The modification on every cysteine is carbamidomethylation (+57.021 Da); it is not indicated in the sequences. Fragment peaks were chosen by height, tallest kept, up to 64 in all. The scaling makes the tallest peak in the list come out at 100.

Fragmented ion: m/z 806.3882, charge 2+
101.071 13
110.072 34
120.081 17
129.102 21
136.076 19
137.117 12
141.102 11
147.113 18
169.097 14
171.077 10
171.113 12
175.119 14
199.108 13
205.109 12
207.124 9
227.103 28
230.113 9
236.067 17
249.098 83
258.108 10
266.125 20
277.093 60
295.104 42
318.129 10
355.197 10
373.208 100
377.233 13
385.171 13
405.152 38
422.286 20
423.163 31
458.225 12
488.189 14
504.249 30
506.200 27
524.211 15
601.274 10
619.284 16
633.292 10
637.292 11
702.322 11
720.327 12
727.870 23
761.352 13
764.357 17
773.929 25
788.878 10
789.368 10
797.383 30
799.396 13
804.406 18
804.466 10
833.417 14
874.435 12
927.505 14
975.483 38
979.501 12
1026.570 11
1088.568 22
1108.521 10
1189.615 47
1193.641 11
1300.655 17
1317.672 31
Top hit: (ac)-DHQTITIQEMPEK
Assignment confidence: very high
Mods: acetylation on the N-terminus; Molecular formula: C68H110N18O25S; Mass error: +0.5 ppm; Cleavages seen: 11 of 12; Source protein: DNA replication licensing factor MCM3 (MCM3, P25205)
Identified fragments:
mz,ion
373.208,y3
277.093,b2-18
1189.615,y10
295.104,b2
975.483,y8
405.152,b3-18
110.072,immonium H
423.163,b3
1317.672,y11
504.249,y4
797.383,p-18^2
227.103,internal-PE
506.200,b4-18
727.870,y12^2
1088.568,y9
129.102,y1-18
266.125,internal-HQ
147.113,y1
1300.655,y11-17
619.284,b5-18
524.211,b4
833.417,b7-18
101.071,immonium Q
199.108,internal-PE-28
761.352,y6
720.327,b6-18
874.435,y7
637.292,b5
355.197,y3-18
633.292,y5
1108.521,b9
258.108,internal-QE
230.113,internal-QT

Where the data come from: The sample derives from Homo sapiens. Triple SILAC (Lys0/Arg0, Lys4/Arg6, Lys8/Arg10) labelling; phosphopeptides enriched by SCX fractionation with TiO2 or by phosphotyrosine immunoprecipitation; proteome fractionated into 10 fractions; TrkA interactome pull-down; LC-MS/MS on Q Exactive. The digest was prepared with trypsin. Fragmentation was done with HCD.